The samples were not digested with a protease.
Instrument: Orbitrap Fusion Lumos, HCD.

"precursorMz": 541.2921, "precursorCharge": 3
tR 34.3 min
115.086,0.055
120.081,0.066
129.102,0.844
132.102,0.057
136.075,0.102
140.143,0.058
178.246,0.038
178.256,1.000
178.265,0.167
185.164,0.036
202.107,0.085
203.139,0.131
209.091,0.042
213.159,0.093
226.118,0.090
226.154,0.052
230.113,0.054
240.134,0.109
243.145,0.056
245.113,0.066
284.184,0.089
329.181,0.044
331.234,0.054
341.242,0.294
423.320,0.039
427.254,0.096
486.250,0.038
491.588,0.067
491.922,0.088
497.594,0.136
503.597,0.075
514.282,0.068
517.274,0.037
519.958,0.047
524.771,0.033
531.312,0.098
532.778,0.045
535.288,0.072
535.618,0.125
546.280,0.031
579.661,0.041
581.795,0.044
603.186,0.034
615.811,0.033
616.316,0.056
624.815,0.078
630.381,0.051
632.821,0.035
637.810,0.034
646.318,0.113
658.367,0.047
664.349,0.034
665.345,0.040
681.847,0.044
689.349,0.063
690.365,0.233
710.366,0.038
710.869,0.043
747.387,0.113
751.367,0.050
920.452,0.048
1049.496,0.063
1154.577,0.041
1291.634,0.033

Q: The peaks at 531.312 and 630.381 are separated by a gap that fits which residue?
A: The spacing comes out at 99.069. That corresponds to valine (V), residue mass 99.068.

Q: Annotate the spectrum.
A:
ion	m/z
y12++	690.365
y2	203.139
prec-NH3+++	535.618
b11++	646.318
y13++	747.387
y5	531.312
b2-NH3	226.118
prec-H2O+++	535.288
y5-NH3	514.282
imm F	120.081
y1	132.102
b2	243.145
y3	331.234
y6	630.381
y12-CH4SO++	658.367
prec-CH4SO+++	519.958
internal AEK	329.181
b10++	581.795
y12-NH3++	681.847
b12++ M+1	710.869
y10	1154.577
b12++	710.366
b11-NH3++	637.810
b11	1291.634
b9++	546.280

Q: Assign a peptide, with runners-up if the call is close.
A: KNPKFM(+15.99)ETVAEKAL
Confidence: 0.99